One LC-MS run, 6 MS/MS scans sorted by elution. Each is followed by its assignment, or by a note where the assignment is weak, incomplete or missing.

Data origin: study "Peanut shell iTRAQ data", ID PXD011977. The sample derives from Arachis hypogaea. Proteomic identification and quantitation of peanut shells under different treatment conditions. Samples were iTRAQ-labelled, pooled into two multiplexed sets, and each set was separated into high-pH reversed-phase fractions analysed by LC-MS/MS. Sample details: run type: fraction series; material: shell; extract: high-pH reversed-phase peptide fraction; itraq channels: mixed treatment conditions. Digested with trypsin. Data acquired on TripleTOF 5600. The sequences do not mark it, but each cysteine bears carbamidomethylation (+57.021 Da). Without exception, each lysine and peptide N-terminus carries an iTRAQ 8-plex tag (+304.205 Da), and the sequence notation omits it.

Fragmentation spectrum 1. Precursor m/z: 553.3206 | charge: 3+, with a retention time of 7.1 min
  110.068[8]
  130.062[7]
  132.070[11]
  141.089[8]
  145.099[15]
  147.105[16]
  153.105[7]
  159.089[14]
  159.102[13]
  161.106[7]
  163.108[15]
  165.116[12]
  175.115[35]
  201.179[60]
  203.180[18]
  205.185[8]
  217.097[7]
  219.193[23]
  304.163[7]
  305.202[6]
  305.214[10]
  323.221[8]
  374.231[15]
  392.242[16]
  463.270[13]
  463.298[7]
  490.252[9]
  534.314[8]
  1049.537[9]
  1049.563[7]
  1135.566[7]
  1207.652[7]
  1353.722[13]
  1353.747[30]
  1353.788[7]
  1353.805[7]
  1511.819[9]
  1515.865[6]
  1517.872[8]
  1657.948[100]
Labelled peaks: parent at 1657.95; b1 at 392.24; imm(W) at 159.09; intact tag at 305.21; b3 at 534.31; y2 at 304.16
ID: SAATTKWER, 0.90

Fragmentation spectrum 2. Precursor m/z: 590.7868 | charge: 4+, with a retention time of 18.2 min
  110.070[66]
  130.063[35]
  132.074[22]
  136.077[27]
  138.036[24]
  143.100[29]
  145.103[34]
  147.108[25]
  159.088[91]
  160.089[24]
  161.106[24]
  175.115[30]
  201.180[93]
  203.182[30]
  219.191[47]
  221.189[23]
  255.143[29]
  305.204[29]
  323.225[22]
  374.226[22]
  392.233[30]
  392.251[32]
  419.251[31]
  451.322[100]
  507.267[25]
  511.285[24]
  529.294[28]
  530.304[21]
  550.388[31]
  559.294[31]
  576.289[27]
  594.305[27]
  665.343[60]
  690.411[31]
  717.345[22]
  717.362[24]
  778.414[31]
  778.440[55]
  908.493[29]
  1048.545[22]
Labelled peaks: imm(H) at 110.07; b1 at 392.25; y5 at 559.29; y1 at 175.12; y2-NH3 at 255.14; b7 at 908.49; b2 at 529.29; b2-H2O at 511.29; y7 at 717.35; b9-H2O at 1048.55
ID: SHPGGPAASEFDWGTGETPR, 0.90

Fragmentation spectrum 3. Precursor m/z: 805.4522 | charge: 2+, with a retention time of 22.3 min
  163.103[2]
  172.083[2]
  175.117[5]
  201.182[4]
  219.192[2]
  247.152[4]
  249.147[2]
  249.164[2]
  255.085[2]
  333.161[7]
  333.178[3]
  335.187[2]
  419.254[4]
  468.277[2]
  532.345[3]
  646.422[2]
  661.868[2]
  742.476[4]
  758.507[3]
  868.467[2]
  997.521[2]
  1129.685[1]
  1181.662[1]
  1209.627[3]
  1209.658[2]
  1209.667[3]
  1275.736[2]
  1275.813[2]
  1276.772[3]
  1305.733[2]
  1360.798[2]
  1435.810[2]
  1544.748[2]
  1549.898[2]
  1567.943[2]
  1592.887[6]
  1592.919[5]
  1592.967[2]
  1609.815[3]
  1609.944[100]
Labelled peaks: y1 at 175.12; y6 at 742.48; b7 at 1209.63; b9 at 1435.81; b1 at 468.28; b8++ at 661.87
ID: YREDELVILR, 0.90

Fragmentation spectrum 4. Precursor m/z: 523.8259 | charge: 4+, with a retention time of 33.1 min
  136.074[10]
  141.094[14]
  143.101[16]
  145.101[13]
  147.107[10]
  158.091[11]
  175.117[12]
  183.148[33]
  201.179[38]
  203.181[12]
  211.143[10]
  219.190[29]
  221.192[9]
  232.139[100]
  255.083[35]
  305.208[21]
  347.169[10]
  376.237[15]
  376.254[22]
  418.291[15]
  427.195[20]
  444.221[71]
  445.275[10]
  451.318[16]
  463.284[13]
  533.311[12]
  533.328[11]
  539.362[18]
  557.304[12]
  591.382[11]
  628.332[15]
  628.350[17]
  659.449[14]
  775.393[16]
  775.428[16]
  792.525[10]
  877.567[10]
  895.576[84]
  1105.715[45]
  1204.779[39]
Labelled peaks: y2 at 232.14; b3 at 895.58; y4 at 444.22; b5 at 1105.72; b6 at 1204.78; int PI-CO at 183.15; b1 at 376.25; y4-NH3 at 427.20; y6 at 628.35; b7++ at 659.45; b2 at 463.28; y5 at 557.30; y1 at 175.12; y1-NH3 at 158.09; y3 at 347.17; int PI at 211.14; b2-H2O at 445.28; b3-H2O at 877.57
ID: ASKPIVLFAIPDGR, 0.99

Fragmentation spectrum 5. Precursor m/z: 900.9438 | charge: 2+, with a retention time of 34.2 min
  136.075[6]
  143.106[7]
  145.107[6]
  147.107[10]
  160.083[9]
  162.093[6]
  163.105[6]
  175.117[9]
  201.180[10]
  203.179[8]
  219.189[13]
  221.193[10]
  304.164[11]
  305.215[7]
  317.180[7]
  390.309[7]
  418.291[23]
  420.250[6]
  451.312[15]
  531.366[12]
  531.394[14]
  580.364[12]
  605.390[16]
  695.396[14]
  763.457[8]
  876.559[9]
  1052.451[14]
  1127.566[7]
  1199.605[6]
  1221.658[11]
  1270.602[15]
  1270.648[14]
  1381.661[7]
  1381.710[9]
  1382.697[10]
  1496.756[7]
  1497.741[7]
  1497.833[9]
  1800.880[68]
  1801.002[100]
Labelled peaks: b8 at 1270.65; y1 at 175.12; y12 at 1381.66; intact tag at 305.22; imm(Y) at 136.08
ID: DNMSLELYELGGR, 0.75

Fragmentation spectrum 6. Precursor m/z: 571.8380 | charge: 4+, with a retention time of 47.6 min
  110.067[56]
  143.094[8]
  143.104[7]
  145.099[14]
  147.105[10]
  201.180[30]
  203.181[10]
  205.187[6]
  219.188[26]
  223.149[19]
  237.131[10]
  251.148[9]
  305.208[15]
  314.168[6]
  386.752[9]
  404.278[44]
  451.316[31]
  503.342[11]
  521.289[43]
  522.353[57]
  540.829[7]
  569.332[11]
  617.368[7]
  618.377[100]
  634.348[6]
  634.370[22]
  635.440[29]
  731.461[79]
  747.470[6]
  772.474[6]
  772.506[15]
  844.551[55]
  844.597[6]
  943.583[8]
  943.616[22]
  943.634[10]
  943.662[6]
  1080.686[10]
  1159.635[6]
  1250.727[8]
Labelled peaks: b2 at 521.29; b3 at 634.37; y8++ at 569.33; y9 at 1250.73; y9-NH3++ at 617.37; b4 at 747.47
ID: TDLISSLLATEAGTKR, 0.90
Likely co-fragmented peptide: VVDLIVHIAK, charge 3, m/z 572.37; its peaks: y1 at 451.32; y2 at 522.35; b3 at 618.38; y3 at 635.44; b4 at 731.46; b5 at 844.55; b6 at 943.62